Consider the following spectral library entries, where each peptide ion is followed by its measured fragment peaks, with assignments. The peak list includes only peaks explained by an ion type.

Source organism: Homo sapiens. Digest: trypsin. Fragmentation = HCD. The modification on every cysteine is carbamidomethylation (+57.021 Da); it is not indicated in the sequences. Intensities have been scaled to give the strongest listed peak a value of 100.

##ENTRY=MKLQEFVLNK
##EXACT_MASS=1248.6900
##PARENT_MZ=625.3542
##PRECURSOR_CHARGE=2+
m/z	Relative	label
101.0716	9.6	imm(Q)
104.0535	4.7	imm(M)
120.0813	3.6	imm(F)
129.1027	100.0	y1-H2O
130.0866	8.0	y1-NH3
147.1131	11.4	y1
244.1300	4.7	y2-NH3
260.1433	8.0	b2
261.1565	9.7	y2
355.2170	2.8	b3-H2O
373.2261	5.2	b3
374.2403	7.1	y3
473.3103	3.1	y4
559.8326	3.5	y9^2+
620.3751	3.2	y5
749.4202	3.6	y6
860.4568	2.8	y7-NH3
877.4777	5.0	y7
990.5629	15.0	y8
Assignment confidence: 0.99